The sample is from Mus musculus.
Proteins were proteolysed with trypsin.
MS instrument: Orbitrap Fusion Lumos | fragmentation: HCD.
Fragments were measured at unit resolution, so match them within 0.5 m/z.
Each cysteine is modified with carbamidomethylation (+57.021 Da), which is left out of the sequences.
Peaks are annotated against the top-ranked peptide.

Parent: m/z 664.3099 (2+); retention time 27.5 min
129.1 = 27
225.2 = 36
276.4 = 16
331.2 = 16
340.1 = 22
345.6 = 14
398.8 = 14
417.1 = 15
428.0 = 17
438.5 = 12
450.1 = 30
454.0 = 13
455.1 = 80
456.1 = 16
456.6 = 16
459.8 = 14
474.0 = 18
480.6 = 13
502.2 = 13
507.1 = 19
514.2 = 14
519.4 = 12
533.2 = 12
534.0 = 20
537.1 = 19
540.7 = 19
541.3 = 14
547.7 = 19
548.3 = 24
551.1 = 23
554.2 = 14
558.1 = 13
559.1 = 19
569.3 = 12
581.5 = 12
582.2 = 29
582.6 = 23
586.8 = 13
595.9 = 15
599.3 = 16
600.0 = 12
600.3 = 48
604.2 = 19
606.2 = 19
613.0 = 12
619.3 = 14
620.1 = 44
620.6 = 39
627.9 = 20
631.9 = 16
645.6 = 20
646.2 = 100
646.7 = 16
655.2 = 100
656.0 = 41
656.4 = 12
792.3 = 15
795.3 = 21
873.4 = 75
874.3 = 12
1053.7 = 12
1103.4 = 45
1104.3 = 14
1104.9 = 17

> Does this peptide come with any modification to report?
No.

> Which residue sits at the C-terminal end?
K (lysine).

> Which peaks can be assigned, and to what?
655.2 [precursor-H2O^2+]; 455.1 [b4]; 873.4 [y7]; 1103.4 [y9]; 620.6 [y10^2+]; 225.2 [b2]; 129.1 [y1-H2O]; 340.1 [b3]; 795.3 [b7]; 456.1 [b4 isotope]; 1104.3 [y9 isotope]; 874.3 [y7 isotope]; 533.2 [y4]

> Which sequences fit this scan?
SHDDPKDEKEK [95%]

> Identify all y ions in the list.
y4, y7, y9 and y10.

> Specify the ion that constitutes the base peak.
Assignment for m/z 655.2: precursor-H2O^2+, i.e. the whole peptide after loss of water.

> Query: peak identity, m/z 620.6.
m/z: 620.6 | Ion: y10^2+ | Description: the last 10 residues (HDDPKDEKEK), charge 2+

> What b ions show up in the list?
b2, b3, b4 and b7.